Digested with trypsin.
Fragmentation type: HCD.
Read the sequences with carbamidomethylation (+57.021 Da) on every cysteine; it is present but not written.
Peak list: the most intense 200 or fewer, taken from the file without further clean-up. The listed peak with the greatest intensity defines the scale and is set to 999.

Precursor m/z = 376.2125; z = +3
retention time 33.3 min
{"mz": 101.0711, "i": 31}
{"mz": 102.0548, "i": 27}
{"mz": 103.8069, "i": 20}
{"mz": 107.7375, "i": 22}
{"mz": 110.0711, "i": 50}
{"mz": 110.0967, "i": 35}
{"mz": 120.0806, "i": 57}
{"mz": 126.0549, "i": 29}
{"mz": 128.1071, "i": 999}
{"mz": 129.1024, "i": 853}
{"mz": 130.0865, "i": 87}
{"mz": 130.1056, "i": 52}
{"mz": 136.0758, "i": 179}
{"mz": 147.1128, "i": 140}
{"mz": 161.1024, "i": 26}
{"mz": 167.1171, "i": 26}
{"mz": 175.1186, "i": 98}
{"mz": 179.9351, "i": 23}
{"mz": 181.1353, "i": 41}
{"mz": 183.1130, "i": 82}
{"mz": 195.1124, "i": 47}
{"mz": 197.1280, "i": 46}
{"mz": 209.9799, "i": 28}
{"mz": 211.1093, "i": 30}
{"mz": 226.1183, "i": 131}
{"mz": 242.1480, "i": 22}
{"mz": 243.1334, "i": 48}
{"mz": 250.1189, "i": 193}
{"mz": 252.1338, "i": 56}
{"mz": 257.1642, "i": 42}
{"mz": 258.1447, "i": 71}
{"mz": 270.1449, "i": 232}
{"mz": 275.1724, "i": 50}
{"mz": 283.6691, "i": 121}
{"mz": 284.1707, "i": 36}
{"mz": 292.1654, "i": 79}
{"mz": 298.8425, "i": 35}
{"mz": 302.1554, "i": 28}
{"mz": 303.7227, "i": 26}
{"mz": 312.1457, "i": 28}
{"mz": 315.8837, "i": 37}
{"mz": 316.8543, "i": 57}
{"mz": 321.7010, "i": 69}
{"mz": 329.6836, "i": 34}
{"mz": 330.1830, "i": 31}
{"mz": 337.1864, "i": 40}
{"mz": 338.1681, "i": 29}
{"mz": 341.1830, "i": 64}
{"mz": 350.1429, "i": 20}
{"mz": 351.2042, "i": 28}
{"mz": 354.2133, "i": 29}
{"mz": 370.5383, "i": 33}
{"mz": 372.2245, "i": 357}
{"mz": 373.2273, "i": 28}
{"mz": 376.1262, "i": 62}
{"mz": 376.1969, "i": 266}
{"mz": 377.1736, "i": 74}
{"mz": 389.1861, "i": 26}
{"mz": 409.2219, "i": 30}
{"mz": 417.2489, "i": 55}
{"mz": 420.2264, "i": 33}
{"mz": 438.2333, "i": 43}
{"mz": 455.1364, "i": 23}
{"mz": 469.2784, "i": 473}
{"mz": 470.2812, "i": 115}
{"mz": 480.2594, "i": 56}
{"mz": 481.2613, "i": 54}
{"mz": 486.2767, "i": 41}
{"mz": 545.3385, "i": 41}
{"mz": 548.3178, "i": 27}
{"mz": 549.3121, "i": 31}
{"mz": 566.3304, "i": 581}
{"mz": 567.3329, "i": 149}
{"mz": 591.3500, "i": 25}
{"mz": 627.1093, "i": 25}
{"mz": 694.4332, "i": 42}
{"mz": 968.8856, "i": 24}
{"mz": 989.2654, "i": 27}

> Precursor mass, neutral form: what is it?
Evaluating 3 × (m/z − 1.00728) gives 1125.616 Da.

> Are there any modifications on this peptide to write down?
Yes. On the peptide: acetylation on the N-terminus.

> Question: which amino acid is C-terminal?
It is lysine (K).

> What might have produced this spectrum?
[+42.0106]-LNYKPPPQK
Conf.: 0.99
Close rivals: none close

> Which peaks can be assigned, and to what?
a1 128.1071 | y1-H2O 129.1024 | y5 566.3304 | y4 469.2784 | y3 372.2245 | b2 270.1449 | imm Y 136.0758 | y5 M+1 567.3329 | y1 147.1128 | int. PQ 226.1183 | y5 2+ 283.6691 | y4 M+1 470.2812 | y1-NH3 130.0865 | int. YK 292.1654 | y2-NH3 258.1447 | b2-H2O 252.1338 | y1-H2O M+1 130.1056 | y2 275.1724 | int. PP 195.1124 | y6 694.4332 | y8 2+ 486.2767 | y5 2+ M+1 284.1707 | b5 2+ 329.6836 | int. PPPQ 420.2264 | precursor-NH3 3+ 370.5383 | imm Q 101.0711 | y5-NH3 549.3121 | y3-H2O 354.2133 | y3 M+1 373.2273 | int. PP-CO 167.1171 | a2 242.1480

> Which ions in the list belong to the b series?
b2 and b5.

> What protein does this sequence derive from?
Rho GDP-dissociation inhibitor 2 (ARHGDIB, P52566), residues 22 to 30.

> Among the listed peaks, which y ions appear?
y1, y2, y3, y4, y5, y6 and y8.